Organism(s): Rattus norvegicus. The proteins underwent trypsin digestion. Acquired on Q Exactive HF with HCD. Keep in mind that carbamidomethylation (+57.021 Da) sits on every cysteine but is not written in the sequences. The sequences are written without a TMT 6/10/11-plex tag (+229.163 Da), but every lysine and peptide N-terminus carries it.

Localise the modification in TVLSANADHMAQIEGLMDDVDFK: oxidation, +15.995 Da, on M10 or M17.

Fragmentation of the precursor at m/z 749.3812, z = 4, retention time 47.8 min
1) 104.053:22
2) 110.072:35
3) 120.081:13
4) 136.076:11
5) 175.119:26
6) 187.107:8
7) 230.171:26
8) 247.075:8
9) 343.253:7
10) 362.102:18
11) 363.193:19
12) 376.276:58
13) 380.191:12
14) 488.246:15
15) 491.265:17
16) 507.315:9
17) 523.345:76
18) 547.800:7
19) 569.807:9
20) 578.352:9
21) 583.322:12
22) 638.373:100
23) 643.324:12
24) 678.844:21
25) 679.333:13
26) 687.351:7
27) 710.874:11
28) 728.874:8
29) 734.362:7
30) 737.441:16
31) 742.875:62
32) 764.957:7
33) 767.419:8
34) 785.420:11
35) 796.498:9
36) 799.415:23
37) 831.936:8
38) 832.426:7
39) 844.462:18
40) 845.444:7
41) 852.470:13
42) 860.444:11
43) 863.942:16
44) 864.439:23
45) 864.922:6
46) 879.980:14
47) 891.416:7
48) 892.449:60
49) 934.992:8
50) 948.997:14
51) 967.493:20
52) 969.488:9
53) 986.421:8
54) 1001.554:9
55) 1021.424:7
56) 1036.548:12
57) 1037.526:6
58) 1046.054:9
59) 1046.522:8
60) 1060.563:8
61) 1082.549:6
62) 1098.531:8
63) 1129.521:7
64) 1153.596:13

With the modification at M10, the peptide reads TVLSANADHM[+15.9949]AQIEGLMDDVDFK. Supporting ion data: b12++ at 742.875, b13++ at 799.415 and b15++ at 892.449. Fit: M10, not M17.

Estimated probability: 99%
What each peak is: {"638.37": "y3", "523.35": "y2", "742.88": "b12++", "892.45": "b15++", "376.28": "y1", "110.07": "Imm-H", "230.17": "whole tag", "864.44": "b14++ 13C", "799.42": "b13++", "104.05": "Imm-M", "678.84": "b11++", "967.49": "y6", "362.10": "internal-MDD", "863.94": "b14++", "737.44": "y4", "949.00": "b16++", "120.08": "Imm-F", "852.47": "y5", "643.32": "b10++", "569.81": "b9++", "1001.55": "b8", "1098.53": "y7", "247.08": "internal-MD", "734.36": "b12-NH3++"}